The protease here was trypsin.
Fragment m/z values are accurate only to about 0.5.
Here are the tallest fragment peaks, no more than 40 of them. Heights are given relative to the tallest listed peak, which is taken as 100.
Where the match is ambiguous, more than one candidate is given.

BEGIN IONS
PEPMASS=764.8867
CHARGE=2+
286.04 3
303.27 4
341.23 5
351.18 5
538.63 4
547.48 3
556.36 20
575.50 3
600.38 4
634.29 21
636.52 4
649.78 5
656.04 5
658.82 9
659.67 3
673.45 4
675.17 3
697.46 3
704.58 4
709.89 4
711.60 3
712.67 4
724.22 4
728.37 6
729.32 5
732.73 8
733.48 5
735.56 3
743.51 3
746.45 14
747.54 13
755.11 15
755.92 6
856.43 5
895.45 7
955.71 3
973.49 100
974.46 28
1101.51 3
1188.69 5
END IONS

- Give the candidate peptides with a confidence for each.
  1. LVQSQPEISEDQR, 99%

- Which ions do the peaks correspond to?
  - 303.27: y(2)
- 341.23: b(3)
- 556.36: b(5)
- 634.29: y(5)
- 636.52: b(6)-NH3
- 658.82: y(11)^2
- 895.45: b(8)
- 973.49: y(8)
- 974.46: y(8) iso1
- 1101.51: y(9)
- 1188.69: y(10)

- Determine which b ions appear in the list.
  b3, b5 and b8.